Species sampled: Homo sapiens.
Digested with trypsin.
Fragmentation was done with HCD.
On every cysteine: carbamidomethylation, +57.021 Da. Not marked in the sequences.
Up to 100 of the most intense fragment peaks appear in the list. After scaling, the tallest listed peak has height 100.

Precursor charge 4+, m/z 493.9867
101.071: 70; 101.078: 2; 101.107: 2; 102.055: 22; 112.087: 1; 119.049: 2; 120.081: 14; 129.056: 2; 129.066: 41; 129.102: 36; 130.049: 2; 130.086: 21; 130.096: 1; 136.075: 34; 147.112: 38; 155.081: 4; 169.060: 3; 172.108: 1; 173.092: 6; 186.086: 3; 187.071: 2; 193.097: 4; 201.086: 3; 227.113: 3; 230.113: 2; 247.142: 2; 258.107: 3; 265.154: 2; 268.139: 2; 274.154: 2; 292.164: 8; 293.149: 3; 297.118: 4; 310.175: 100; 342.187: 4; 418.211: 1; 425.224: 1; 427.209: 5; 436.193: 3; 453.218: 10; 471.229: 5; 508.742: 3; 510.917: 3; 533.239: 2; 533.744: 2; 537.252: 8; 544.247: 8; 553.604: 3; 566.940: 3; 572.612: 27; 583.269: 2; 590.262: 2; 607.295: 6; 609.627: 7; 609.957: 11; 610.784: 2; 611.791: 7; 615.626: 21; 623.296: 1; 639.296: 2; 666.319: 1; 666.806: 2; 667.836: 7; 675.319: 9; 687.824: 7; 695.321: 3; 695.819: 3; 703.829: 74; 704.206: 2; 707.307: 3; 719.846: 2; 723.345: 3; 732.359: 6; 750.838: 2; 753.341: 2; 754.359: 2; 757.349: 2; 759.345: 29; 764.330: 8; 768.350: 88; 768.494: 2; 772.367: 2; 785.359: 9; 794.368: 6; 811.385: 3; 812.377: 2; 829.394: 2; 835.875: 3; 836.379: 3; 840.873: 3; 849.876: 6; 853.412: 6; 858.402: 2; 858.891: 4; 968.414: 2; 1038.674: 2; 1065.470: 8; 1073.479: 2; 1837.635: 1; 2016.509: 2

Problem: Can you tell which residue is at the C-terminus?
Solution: Lysine, i.e. K.

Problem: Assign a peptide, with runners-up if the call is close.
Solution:
1. GAEGQRPGFGYGGRASDYK: firm

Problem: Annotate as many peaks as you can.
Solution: 310.175 y2 | 101.071 a2 | 129.066 b2 | 147.112 y1 | 129.102 y1-18 | 136.075 Y immonium | 572.612 y16^3+ | 102.055 E immonium | 130.086 y1-17 | 615.626 y17^3+ | 120.081 F immonium | 292.164 y2-18 | 537.252 y10^2+ | 687.824 y13^2+ | 173.092 int AE-28 | 853.412 y8 | 427.209 y8^2+ | 471.229 int EGQR | 342.187 int GQR | 155.081 int PG | 297.118 b4-18 | 836.379 y8-17 | 293.149 y2-17 | 186.086 int GQ | 553.604 y15^3+ | 169.060 int EG-18 | 201.086 int AE | 258.107 b3 | 510.917 y14^3+ | 508.742 y9^2+ | 639.296 y12^2+ | 187.071 int EG | 610.784 y11^2+ | 101.107 K immonium | 583.269 y5 | 230.113 a3 | 112.087 R-17 immonium

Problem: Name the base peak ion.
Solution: Ion: y2. m/z: 310.175. Corresponds to the last 2 residues (YK), charge 1+.